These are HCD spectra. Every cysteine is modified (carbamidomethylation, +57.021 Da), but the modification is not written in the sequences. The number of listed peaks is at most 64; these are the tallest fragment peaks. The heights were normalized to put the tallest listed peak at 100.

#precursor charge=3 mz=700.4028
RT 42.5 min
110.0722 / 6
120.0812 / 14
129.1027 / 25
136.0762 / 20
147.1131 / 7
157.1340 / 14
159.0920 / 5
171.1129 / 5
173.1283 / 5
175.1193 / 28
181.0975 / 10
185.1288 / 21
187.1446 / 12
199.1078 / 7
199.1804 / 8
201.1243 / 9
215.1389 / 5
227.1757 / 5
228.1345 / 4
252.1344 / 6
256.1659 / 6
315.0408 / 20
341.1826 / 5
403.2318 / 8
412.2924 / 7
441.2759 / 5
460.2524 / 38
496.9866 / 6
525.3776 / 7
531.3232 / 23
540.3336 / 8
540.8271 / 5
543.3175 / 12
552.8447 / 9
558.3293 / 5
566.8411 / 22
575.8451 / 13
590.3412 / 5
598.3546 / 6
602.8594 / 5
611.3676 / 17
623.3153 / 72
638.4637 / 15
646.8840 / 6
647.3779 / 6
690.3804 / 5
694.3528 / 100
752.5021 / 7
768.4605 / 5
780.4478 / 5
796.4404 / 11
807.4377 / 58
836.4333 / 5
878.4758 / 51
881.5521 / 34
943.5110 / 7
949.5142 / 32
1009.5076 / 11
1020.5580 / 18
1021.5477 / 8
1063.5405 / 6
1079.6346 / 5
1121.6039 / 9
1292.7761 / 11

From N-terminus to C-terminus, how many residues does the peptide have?
Length: 20 residues.

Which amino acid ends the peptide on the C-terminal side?
Arginine, symbol R.

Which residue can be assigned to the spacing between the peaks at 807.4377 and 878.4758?
It works out to 71.0381, which fits alanine (A) (residue mass 71.0371).

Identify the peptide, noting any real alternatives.
KVLPIINEATAAAIAYGLDR, probability 99%

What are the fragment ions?
- 136.0762: imm. Y
- 157.1340: internal-AI-CO
- 171.1129: internal-GL
- 175.1193: y1
- 185.1288: internal-AI
- 199.1804: internal-II-CO
- 227.1757: internal-II
- 228.1345: internal-IN
- 256.1659: internal-AAI
- 403.2318: y3
- 460.2524: y4
- 531.3232: b10-H2O^2+
- 540.3336: b10^2+
- 566.8411: b11-H2O^2+
- 575.8451: b11^2+
- 602.8594: b12-NH3^2+
- 611.3676: b12^2+
- 623.3153: y5
- 646.8840: b13^2+
- 694.3528: y6
- 807.4377: y7
- 878.4758: y8
- 949.5142: y9
- 1020.5580: y10
- 1121.6039: y11
- 1292.7761: b13

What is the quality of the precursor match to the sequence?
The calculated m/z is 700.4002, so the error is +3.8 ppm.

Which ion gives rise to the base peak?
The ion observed at m/z 694.3528 is y6. It represents the last 6 residues (AYGLDR), charge 1+.

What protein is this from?
Putative heat shock 70 kDa protein 7 (HSPA7, P48741), residues 170 to 189.

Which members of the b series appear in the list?
b10, b11, b12 and b13.